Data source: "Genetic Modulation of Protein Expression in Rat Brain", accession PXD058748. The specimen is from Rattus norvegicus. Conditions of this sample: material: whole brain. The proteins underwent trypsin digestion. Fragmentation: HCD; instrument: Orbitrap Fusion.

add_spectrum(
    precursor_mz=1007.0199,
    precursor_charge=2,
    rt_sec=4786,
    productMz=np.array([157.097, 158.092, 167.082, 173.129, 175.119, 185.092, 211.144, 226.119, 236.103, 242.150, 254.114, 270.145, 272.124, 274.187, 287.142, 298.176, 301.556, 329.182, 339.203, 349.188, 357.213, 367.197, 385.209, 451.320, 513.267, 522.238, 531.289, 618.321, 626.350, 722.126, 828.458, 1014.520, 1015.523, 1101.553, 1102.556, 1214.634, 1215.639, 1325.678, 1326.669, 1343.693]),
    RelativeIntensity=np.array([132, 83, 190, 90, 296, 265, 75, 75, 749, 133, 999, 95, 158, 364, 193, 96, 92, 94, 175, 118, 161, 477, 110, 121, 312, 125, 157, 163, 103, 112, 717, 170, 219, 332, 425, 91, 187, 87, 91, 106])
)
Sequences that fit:
1) [+42.0106]-MLPSSIQISGEPLSGAEVR (confidence 99%)
Chemical formula: C86H145N23O30S | Precursor error: +0.2 ppm
Annotation:
175.119 → y1 +R
274.187 → y2 +V
531.289 → y5 +GAE
618.321 → y6 +S
828.458 → y8 +PL
1014.520 → y10 +GE
1101.553 → y11 +S
1214.634 → y12 +I
287.142 → b2 +[+42.0106]-ML
158.092 → y1-NH3
1325.678 → y13-NH3
254.114 → int(PSS-H2O)
272.124 → int(PSS)
298.176 → int(LPS)
329.182 → int(SIQ)
385.209 → int(LPSS)
513.267 → int(PSSIQ)
626.350 → int(PSSIQI)
1102.556 → y11 13C